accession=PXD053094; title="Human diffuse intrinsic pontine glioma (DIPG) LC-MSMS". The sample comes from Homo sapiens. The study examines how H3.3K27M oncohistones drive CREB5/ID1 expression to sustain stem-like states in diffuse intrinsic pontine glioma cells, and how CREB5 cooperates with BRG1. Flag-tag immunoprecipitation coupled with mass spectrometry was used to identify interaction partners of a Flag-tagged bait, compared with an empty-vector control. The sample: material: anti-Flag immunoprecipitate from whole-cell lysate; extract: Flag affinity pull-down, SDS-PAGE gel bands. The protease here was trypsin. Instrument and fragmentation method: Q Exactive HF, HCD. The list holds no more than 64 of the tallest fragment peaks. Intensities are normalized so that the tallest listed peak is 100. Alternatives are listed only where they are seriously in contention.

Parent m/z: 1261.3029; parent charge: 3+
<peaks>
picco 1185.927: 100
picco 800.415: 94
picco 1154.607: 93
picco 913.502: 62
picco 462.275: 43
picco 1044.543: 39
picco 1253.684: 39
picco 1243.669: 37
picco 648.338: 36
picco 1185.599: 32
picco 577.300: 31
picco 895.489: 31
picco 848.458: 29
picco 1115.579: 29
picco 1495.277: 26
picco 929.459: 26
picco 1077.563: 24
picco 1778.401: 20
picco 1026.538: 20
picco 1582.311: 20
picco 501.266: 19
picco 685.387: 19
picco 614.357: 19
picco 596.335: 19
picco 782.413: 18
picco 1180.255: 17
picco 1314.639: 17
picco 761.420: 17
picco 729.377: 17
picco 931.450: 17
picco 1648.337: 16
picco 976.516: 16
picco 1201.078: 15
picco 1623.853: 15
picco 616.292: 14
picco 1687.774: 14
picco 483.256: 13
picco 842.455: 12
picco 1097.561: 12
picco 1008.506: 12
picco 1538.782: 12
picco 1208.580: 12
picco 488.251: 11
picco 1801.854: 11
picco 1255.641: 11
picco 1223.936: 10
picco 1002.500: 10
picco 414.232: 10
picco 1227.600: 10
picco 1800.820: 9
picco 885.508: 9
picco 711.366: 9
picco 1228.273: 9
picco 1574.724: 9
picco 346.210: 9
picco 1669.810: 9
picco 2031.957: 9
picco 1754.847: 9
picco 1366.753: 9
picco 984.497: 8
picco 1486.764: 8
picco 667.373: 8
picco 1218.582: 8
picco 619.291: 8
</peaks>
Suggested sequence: INPYMSSPC[+57.0215]HIE[+14.0157]MILTEKEQIVPKPEEEVAQK, 30%
Annotation: 346.210 -> y3 +AQK, 929.459 -> y8, 1154.607 -> y10 +PK, 1253.684 -> y11 +V, 1366.753 -> y12 +I, 1623.853 -> y14 +EQ, 1495.277 -> y25²⁺, 1538.782 -> y26²⁺ +S, 1582.311 -> y27²⁺ +S, 1185.599 -> y30³⁺ +PYM, 488.251 -> b4, 619.291 -> b5 +M, 1687.774 -> b14, 1800.820 -> b15 +L, 1208.580 -> b20²⁺, 1314.639 -> b22²⁺ +IV, 1486.764 -> y25-NH3²⁺, 1255.641 -> precursor-NH3³⁺, 1185.927 -> y30³⁺ iso1